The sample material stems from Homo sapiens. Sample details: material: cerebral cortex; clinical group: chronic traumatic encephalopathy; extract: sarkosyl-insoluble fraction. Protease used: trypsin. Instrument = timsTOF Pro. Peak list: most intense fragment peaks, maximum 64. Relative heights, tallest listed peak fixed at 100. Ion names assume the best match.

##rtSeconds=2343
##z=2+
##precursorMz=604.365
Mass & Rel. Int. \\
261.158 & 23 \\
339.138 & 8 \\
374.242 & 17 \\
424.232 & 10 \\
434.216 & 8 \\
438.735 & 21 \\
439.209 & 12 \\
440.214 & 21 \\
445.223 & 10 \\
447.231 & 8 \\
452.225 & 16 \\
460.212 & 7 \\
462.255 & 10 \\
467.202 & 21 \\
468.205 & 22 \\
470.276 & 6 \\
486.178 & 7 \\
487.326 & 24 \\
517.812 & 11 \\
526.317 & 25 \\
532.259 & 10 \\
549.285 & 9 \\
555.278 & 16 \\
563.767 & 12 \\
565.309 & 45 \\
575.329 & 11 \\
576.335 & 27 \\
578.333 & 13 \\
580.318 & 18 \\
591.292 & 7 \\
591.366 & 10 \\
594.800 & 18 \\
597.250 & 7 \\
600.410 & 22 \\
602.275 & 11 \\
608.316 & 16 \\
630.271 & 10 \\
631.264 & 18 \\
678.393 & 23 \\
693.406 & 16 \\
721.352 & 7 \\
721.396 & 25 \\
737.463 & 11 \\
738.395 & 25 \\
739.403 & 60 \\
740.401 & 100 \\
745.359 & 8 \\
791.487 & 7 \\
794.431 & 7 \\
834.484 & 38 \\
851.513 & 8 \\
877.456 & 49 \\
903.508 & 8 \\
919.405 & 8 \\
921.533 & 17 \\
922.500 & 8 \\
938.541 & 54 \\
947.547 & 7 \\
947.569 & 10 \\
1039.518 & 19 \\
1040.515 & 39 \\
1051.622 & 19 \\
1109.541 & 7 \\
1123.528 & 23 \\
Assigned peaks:
261.158,y2
374.242,y3
487.326,y4
600.410,y5
737.463,y6
851.513,y7
938.541,y8
1051.622,y9
526.317,y9^2
608.316,b6
721.396,b7
834.484,b8
947.569,b9
921.533,y8-NH3
517.812,y9-NH3^2
591.292,b6-NH3
580.318,a6
693.406,a7
452.225,int. ISNH
Matches:
#1 GVISNHLILNK | very strong
PTMs: none
Formula: C54H94N16O15
Intensity explained: 32%
Bonds covered: 8 of 10
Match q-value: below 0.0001
Protein match: Matrin-3 (MATR3, P43243)
Protein's organism: Homo sapiens
Neutral mass: 1206.715 Da
Order not fixed by the main ion series: G1-V2, N10-K11